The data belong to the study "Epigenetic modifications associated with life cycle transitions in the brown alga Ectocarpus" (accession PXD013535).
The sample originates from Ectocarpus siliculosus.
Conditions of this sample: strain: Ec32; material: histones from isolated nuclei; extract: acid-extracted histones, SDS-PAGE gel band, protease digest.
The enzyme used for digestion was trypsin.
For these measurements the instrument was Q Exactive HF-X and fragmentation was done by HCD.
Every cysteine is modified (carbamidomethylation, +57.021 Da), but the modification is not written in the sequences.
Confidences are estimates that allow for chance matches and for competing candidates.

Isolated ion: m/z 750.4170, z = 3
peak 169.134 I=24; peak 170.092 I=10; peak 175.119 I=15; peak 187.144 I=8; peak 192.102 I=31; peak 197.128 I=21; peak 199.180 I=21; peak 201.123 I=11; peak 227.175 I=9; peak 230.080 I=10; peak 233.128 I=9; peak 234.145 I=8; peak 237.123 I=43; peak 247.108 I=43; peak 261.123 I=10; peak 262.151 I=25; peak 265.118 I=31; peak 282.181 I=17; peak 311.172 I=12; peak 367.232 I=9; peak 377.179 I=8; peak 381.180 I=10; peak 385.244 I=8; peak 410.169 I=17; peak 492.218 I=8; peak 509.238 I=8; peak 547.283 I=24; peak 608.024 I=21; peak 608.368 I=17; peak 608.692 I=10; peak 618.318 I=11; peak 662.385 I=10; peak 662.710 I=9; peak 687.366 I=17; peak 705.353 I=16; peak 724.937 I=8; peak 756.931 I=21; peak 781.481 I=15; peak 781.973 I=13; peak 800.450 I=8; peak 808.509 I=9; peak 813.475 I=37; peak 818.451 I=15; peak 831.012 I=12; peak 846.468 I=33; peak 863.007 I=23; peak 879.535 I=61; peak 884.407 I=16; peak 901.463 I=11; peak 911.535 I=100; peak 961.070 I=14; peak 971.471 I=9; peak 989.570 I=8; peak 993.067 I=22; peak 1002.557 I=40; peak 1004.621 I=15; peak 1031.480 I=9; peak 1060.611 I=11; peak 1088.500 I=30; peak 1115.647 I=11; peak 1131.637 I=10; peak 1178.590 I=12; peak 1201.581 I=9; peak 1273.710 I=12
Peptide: YTYPVLTQLRPVPLVQM(ox)SK (99%)
Protein match: NAD(P)-binding domain-containing protein (Esi_0120_0054, D7FIH3)
Species: Ectocarpus siliculosus
Neutral mass: 2248.229 Da
Order taken from the database: Y1-T2, T7-V12, P13-V15, S18-K19
Peak annotations: 234.145 = y2, 237.123 = a2, 247.108 = b2-H2O, 265.118 = b2, 381.180 = y3, 410.169 = b3-H2O, 492.218 = y4-NH3, 509.238 = y4, 608.024 = y16+++, 724.937 = y13-CH4SO++, 756.931 = y13++, 813.475 = y14++, 818.451 = y7, 831.012 = y15-CH4SO++, 863.007 = y15++, 879.535 = y16-CH4SO++, 911.535 = y16++, 961.070 = y17-CH4SO++, 993.067 = y17++